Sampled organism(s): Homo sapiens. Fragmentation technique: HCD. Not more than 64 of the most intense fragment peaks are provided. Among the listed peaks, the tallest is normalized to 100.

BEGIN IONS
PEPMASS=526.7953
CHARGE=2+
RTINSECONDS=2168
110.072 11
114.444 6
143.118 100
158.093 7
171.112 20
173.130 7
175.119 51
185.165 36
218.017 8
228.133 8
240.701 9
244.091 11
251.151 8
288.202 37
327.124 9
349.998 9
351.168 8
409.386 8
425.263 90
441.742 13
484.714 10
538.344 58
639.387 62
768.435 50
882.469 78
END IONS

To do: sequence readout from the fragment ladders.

From precursor m/z 526.7953 and charge 2+, the neutral mass comes to 1051.576 Da.

y series, C-terminal end first, starting from the mass of water plus a proton (19.018):
y1 175.119: +156.101 = R
y2 288.202: +113.083 = L/I
y3 425.263: +137.061 = H
y4 538.344: +113.081 = L/I
y5 639.387: +101.043 = T
y6 768.435: +129.048 = E
y7 882.469: +114.034 = N
Remaining mass between the last y ion and MH+: 170.11 = a gap that fits A + V, or G + L/I (order open)

These steps get as far as (170.11 Da)NETLHLR, leaving the gaps open. Mass does not tell L from I, so L stands for either.

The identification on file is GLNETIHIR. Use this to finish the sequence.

170.11 = GL (calculated 170.106)
Calculated mass 1051.577 Da; observed 1051.576 Da.

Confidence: almost certain, 99%
Annotated peaks:
y1 175.12
y2 288.20
y3 425.26
y4 538.34
y5 639.39
y6 768.44
y7 882.47
y7++ 441.74
b2 171.11
y1-NH3 158.09
a2 143.12
LN internal 228.13
NE internal 244.09
IH internal 251.15
Imm-H 110.07